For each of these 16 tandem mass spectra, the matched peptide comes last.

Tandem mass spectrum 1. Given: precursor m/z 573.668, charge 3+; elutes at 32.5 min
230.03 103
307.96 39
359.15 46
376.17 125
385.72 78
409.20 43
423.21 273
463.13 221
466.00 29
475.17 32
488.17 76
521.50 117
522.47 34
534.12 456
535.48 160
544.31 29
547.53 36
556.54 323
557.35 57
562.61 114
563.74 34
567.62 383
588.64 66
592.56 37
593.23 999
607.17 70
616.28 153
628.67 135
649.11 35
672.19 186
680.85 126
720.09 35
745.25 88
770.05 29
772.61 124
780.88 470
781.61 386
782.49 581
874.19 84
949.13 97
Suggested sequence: (tmt)-EEK(tmt)PQDASK(tmt) (prob. 99%)
Modifications: a TMT 6/10/11-plex tag on the N-terminus, a TMT 6/10/11-plex tag on K3 and a TMT 6/10/11-plex tag on K9
Calculated mass: 1717.9819 Da
Cleavages seen: 7 of 8
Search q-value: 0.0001
Species: Mus musculus
Annotated peaks: y1 = 376.17 | y2 = 463.13 | y3 = 534.12 | y4 = 649.11 | y6 = 874.19 | y7++ = 616.28 | y8++ = 680.85 | b2 = 488.17 | b3++ = 423.21 | b5++ = 535.48 | b6++ = 593.23 | b7++ = 628.67 | p-H2O+++ = 567.62

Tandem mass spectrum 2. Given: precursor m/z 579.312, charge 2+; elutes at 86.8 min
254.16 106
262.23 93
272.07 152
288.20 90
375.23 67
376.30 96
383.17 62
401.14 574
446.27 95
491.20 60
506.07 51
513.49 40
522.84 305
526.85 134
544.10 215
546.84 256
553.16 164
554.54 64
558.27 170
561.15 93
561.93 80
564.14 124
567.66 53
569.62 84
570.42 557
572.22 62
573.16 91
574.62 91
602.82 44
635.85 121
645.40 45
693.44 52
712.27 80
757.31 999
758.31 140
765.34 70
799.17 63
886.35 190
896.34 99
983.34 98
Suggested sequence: (ac)-ASAEPLTALSR (prob. 99%)
Modifications: acetylation on the N-terminus
Calculated mass: 1156.6088 Da
Cleavages seen: 7 of 10
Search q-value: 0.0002
Species: Mus musculus
Annotated peaks: y2 = 262.23 | y3 = 375.23 | y4 = 446.27 | y7 = 757.31 | y8 = 886.35 | y10++ = 522.84 | b3 = 272.07 | b4 = 401.14 | b7 = 712.27 | b9 = 896.34 | b10 = 983.34 | b3-H2O = 254.16 | b4-H2O = 383.17 | b8-H2O = 765.34 | p-H2O++ = 570.42 | y7 isotope = 758.31

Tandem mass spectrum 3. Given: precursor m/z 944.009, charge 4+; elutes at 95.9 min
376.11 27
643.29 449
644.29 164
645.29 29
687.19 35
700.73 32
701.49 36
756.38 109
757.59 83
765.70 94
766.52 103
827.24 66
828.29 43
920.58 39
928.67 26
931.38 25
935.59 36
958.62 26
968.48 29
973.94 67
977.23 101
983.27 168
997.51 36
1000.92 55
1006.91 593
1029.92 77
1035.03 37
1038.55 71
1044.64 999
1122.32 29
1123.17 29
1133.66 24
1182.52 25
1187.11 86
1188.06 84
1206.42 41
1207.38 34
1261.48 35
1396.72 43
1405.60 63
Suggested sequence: (tmt)-LQTDQAEASK(tmt)PTWGTQGDFSTTHALPAVK(tmt) (prob. 90%)
Modifications: a TMT 6/10/11-plex tag on the N-terminus, a TMT 6/10/11-plex tag on K10 and a TMT 6/10/11-plex tag on K29
Calculated mass: 3772.0040 Da
Cleavages seen: 7 of 28
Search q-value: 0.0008
Species: Mus musculus
Annotated peaks: y1 = 376.11 | y4 = 643.29 | y5 = 756.38 | y11++ = 700.73 | y19++ = 1122.32 | b4 = 687.19 | b10++ = 765.70 | b18++ = 1187.11 | b23+++ = 983.27 | b24+++ = 1006.91 | b25+++ = 1044.64 | b7-H2O = 997.51 | y4 isotope = 644.29

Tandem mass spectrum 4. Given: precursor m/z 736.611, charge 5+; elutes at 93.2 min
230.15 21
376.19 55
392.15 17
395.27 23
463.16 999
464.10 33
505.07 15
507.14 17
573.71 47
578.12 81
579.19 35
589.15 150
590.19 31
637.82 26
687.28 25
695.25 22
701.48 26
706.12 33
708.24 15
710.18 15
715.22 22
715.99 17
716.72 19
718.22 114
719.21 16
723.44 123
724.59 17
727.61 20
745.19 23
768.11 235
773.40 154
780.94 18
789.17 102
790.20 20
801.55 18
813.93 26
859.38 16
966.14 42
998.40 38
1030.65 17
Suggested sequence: (tmt)-GSSGAPPPGQSGLAIASALIDISQQK(tmt)PSDNK(tmt) (prob. 90%)
Modifications: a TMT 6/10/11-plex tag on the N-terminus, a TMT 6/10/11-plex tag on K26 and a TMT 6/10/11-plex tag on K31
Calculated mass: 3678.0197 Da
Cleavages seen: 7 of 30
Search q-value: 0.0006
Species: Mus musculus
Annotated peaks: y1 = 376.19 | y5++ = 395.27 | y6++ = 573.71 | y7++ = 637.82 | y15+++ = 701.48 | y24+++ = 966.14 | b5 = 589.15 | y5 or b16++ = 789.17 | b5 isotope = 590.19

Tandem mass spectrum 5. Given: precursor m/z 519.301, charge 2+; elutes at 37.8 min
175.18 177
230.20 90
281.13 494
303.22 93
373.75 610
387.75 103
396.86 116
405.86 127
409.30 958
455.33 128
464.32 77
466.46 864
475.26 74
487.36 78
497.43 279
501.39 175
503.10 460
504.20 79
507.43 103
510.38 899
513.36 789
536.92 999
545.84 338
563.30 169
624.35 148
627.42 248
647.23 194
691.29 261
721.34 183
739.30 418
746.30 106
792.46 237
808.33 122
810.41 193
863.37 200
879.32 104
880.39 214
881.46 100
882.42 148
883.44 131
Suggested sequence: (tmt)-SFVQTAR (prob. 98%)
Modifications: a TMT 6/10/11-plex tag on the N-terminus
Calculated mass: 1036.5868 Da
Cleavages seen: 6 of 6
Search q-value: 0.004
Species: Mus musculus
Annotated peaks: y1 = 175.18 | y4 = 475.26 | y6 = 721.34 | b2 = 464.32 | b3 = 563.30 | b4 = 691.29 | b5 = 792.46 | b6 = 863.37 | p-H2O++ = 510.38

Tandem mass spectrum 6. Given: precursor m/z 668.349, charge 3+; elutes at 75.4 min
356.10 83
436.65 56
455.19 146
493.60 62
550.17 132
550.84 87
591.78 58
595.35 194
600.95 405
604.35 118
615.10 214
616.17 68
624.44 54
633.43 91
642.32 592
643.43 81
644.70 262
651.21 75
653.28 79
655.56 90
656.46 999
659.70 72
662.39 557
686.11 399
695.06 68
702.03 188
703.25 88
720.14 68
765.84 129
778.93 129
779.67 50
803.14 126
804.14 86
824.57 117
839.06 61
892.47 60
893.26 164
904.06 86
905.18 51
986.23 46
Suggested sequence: (tmt)-AQTIDLDLTTSC(cam)VHSI (prob. 99%)
Modifications: a TMT 6/10/11-plex tag on the N-terminus and carbamidomethylation on C12
Calculated mass: 2002.0244 Da
Cleavages seen: 8 of 15
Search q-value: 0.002
Species: Mus musculus
Annotated peaks: y3 = 356.10 | y4 = 455.19 | y5 = 615.10 | y6 = 702.03 | y7 = 803.14 | y8 = 904.06 | b7 = 986.23 | b8++ = 550.17 | b9++ = 600.95 | b10++ = 651.21 | b13++ = 824.57 | b14++ = 893.26 | y14-H2O++ = 778.93 | b9-H2O++ = 591.78 | b10-H2O++ = 642.32 | b12-H2O++ = 765.84 | p-H2O+++ = 662.39 | y5 isotope = 616.17 | y8 isotope = 905.18

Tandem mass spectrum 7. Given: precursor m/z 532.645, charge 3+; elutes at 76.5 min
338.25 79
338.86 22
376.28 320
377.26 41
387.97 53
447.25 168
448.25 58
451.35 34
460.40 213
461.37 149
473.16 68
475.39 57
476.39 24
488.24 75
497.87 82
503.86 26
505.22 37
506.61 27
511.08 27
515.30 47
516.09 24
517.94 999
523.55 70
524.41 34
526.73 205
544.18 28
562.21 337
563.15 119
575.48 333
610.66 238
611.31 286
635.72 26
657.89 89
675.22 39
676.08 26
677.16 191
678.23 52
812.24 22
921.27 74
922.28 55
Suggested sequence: (tmt)-LNGYPFLDAK(tmt) (prob. 99%)
Modifications: a TMT 6/10/11-plex tag on the N-terminus and a TMT 6/10/11-plex tag on K10
Calculated mass: 1594.9125 Da
Cleavages seen: 5 of 9
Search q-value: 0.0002
Species: Mus musculus
Annotated peaks: y1 = 376.28 | y2 = 447.25 | y3 = 562.21 | y4 = 675.22 | y6++ = 460.40 | b4 = 677.16 | b6 = 921.27 | b7++ = 517.94 | b8++ = 575.48 | b9++ = 611.31 | y3-H2O = 544.18 | p-H2O+++ = 526.73 | y1 isotope = 377.26 | y2 isotope = 448.25 | y3 isotope = 563.15 | b4 isotope = 678.23 | b6 isotope = 922.28

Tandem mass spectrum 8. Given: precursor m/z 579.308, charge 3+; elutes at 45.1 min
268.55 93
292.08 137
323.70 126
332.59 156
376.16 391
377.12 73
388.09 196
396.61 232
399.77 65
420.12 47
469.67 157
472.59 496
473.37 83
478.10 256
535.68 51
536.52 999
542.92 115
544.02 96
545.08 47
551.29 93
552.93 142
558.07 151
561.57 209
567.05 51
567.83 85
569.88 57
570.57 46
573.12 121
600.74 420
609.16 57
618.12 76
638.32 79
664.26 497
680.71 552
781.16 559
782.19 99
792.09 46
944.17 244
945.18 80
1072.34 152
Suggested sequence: (tmt)-SLSTYYQQC(cam)K(tmt) (prob. 99%)
Modifications: a TMT 6/10/11-plex tag on the N-terminus, carbamidomethylation on C9 and a TMT 6/10/11-plex tag on K10
Calculated mass: 1734.9017 Da
Cleavages seen: 6 of 9
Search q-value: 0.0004
Species: Mus musculus
Annotated peaks: y1 = 376.16 | y2++ = 268.55 | y3 = 664.26 | y3++ = 332.59 | y4 = 792.09 | y4++ = 396.61 | y5++ = 478.10 | b4 = 618.12 | b5 = 781.16 | b6 = 944.17 | b6++ = 472.59 | b7 = 1072.34 | b7++ = 536.52 | b8++ = 600.74 | b9++ = 680.71 | p-H2O+++ = 573.12 | y1 isotope = 377.12 | b5 isotope = 782.19 | b6 isotope = 945.18

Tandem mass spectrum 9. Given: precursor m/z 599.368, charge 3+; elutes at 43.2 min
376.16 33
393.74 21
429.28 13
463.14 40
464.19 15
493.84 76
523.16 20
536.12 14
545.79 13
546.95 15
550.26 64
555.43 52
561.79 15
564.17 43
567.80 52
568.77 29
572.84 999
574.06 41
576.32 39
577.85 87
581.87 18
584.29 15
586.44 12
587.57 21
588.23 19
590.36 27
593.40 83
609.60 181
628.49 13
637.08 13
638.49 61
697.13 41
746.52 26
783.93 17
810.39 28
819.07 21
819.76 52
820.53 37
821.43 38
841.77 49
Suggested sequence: (tmt)-K(tmt)AQAELSSFK(tmt) (prob. 90%)
Modifications: a TMT 6/10/11-plex tag on the N-terminus, a TMT 6/10/11-plex tag on K1 and a TMT 6/10/11-plex tag on K10
Calculated mass: 1795.0812 Da
Cleavages seen: 3 of 9
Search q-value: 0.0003
Species: Mus musculus
Annotated peaks: y1 = 376.16 | y5 = 810.39 | b5++ = 493.84 | b6++ = 550.26

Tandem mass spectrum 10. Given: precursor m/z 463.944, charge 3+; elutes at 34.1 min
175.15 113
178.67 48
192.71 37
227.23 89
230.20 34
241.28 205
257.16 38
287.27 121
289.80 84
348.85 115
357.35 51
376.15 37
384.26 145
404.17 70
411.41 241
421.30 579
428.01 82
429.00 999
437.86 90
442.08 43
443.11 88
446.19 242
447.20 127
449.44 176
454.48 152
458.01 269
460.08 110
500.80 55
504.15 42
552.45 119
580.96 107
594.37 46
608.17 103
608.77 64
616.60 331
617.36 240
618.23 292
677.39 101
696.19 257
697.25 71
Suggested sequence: (tmt)-GPPPVPRPTSR (prob. 99%)
Modifications: a TMT 6/10/11-plex tag on the N-terminus
Calculated mass: 1388.8091 Da
Cleavages seen: 6 of 10
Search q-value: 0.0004
Species: Mus musculus
Annotated peaks: y1 = 175.15 | y4 = 460.08 | y5 = 616.60 | y6++ = 357.35 | y9++ = 504.15 | y10++ = 552.45 | b1 = 287.27 | b2 = 384.26 | b5 = 677.39

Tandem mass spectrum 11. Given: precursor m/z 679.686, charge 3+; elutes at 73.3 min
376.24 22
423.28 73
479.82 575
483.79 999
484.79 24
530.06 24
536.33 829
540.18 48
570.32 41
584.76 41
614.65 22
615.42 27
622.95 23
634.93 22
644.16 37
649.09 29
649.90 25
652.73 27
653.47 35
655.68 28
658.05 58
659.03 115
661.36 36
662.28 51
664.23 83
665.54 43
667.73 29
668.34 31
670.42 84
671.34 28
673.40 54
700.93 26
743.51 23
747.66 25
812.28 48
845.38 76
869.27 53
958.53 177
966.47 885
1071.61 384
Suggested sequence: (tmt)-C(cam)QLDVLLPGPDC(cam)PAPR (prob. 90%)
Modifications: a TMT 6/10/11-plex tag on the N-terminus, carbamidomethylation on C1 and carbamidomethylation on C12
Calculated mass: 2036.0386 Da
Cleavages seen: 5 of 15
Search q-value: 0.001
Species: Mus musculus
Annotated peaks: y7 = 812.28 | y9 = 966.47 | y9++ = 483.79 | y10++ = 540.18 | b5 = 845.38 | b6 = 958.53 | b6++ = 479.82 | b7 = 1071.61 | b7++ = 536.33 | b8++ = 584.76

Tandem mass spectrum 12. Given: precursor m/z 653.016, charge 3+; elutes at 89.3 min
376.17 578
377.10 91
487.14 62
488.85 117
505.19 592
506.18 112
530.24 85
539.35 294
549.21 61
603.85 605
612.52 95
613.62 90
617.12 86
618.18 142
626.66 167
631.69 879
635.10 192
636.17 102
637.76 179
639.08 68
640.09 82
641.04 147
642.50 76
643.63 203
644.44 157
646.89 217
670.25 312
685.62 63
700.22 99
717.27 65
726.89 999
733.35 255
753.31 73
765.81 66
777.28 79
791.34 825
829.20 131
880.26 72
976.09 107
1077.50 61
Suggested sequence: (tmt)-DNGAIEFTFDLEK(tmt) (prob. 99%)
Modifications: a TMT 6/10/11-plex tag on the N-terminus and a TMT 6/10/11-plex tag on K13
Calculated mass: 1956.0246 Da
Cleavages seen: 9 of 12
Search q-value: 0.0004
Species: Mus musculus
Annotated peaks: y1 = 376.17 | y2 = 505.19 | y3 = 618.18 | y4 = 733.35 | y5 = 880.26 | y9++ = 685.62 | b5 = 700.22 | b6 = 829.20 | b7++ = 488.85 | b8 = 1077.50 | b8++ = 539.35 | b9++ = 612.52 | b10++ = 670.25 | b11++ = 726.89 | b12++ = 791.34 | y2-H2O = 487.14 | b8-H2O++ = 530.24 | b9-H2O++ = 603.85 | p-H2O+++ = 646.89 | y1 isotope = 377.10 | y2 isotope = 506.18

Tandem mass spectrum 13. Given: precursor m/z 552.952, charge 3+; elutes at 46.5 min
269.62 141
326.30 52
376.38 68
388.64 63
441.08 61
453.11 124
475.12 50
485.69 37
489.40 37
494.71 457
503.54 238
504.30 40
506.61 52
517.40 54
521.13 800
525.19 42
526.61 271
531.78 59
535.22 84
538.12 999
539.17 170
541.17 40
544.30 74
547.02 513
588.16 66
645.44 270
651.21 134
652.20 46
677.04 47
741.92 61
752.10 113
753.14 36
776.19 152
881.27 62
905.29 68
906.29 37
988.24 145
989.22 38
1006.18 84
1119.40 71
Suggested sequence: (tmt)-MNIGMETLPHER (prob. 99%)
Modifications: a TMT 6/10/11-plex tag on the N-terminus
Calculated mass: 1655.8326 Da
Cleavages seen: 8 of 11
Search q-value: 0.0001
Annotated peaks: y4 = 538.12 | y4++ = 269.62 | y5 = 651.21 | y7 = 881.27 | y8++ = 506.61 | y9++ = 535.22 | b2 = 475.12 | b3 = 588.16 | b5 = 776.19 | b6 = 905.29 | b6++ = 453.11 | b7++ = 503.54 | b8 = 1119.40 | b11++ = 741.92 | y4-NH3 = 521.13 | b7-H2O = 988.24 | b7-H2O++ = 494.71 | y9-NH3++ or y9-H2O++ = 526.61 | p-H2O+++ = 547.02 | y4 isotope = 539.17 | y5 isotope = 652.20 | b6 isotope = 906.29 | b7-H2O isotope = 989.22

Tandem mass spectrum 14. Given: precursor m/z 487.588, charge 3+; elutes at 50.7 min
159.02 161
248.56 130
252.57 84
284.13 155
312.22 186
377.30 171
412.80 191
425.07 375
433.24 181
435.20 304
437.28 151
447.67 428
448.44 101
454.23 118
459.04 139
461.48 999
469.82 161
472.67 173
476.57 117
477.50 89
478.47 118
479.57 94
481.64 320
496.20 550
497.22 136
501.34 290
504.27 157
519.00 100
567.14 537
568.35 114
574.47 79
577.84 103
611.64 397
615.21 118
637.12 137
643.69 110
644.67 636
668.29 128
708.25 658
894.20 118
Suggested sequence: (tmt)-YEDAWAALHR (prob. 99%)
Modifications: a TMT 6/10/11-plex tag on the N-terminus
Calculated mass: 1459.7411 Da
Cleavages seen: 7 of 9
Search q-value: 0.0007
Species: Mus musculus
Annotated peaks: y2 = 312.22 | y3 = 425.07 | y4 = 496.20 | y4++ = 248.56 | y5 = 567.14 | y5++ = 284.13 | y6++ = 377.30 | y7++ = 412.80 | b3 = 637.12 | b4 = 708.25 | b5 = 894.20 | b5++ = 447.67 | b7++ = 519.00 | b9++ = 643.69 | p-H2O+++ = 481.64 | immonium W = 159.02 | y4 isotope = 497.22

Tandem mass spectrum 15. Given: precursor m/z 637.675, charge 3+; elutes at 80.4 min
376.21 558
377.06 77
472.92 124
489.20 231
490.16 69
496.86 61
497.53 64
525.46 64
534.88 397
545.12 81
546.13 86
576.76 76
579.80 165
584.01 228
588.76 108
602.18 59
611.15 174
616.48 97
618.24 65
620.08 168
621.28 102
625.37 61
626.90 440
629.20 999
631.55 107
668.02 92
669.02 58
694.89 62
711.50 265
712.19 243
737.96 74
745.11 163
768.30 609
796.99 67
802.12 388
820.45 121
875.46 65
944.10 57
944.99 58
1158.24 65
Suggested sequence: (tmt)-EEGSSTPDGSVFIK(tmt) (prob. 90%)
Modifications: a TMT 6/10/11-plex tag on the N-terminus and a TMT 6/10/11-plex tag on K14
Calculated mass: 1910.0039 Da
Cleavages seen: 4 of 13
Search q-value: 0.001
Species: Mus musculus
Annotated peaks: y1 = 376.21 | y2 = 489.20 | y8++ = 546.13 | b6 = 820.45 | b10++ = 588.76 | b13++ = 768.30 | y3-H2O = 618.24 | b10-H2O++ = 579.80 | b11-H2O++ = 629.20 | b3 or b9++ = 545.12 | y12++ or b12++ = 712.19 | y1 isotope = 377.06 | y2 isotope = 490.16

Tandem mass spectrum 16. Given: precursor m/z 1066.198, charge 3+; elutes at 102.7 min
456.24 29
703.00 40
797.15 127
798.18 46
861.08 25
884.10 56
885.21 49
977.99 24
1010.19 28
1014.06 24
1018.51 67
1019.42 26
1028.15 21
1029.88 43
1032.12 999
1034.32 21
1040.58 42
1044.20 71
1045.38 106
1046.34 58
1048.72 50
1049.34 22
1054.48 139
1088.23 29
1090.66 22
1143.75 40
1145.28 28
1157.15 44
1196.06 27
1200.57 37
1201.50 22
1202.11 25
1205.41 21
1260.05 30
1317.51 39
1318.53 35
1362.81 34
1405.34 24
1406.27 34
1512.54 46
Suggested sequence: (tmt)-ILYLEDLDLSSSESGTTVC(cam)SPEDPALR (prob. 90%)
Modifications: a TMT 6/10/11-plex tag on the N-terminus and carbamidomethylation on C19
Calculated mass: 3195.5696 Da
Cleavages seen: 5 of 26
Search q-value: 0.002
Species: Mus musculus
Annotated peaks: y7 = 797.15 | y8 = 884.10 | y9 = 1044.20 | y20++ = 1054.48 | b9 = 1317.51 | b19++ = 1157.15 | b20++ = 1200.57 | y20-H2O++ = 1045.38 | y7 isotope = 798.18 | b9 isotope = 1318.53

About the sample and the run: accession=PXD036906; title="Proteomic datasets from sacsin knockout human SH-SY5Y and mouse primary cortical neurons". Organism of origin: Mus musculus. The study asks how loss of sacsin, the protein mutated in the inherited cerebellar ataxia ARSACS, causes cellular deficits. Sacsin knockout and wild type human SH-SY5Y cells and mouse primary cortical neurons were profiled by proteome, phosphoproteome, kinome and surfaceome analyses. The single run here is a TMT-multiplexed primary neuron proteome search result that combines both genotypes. Proteins were digested with trypsin. The peptide ions were fragmented by CID. Fragments were measured at unit resolution, so match them within 0.5 m/z.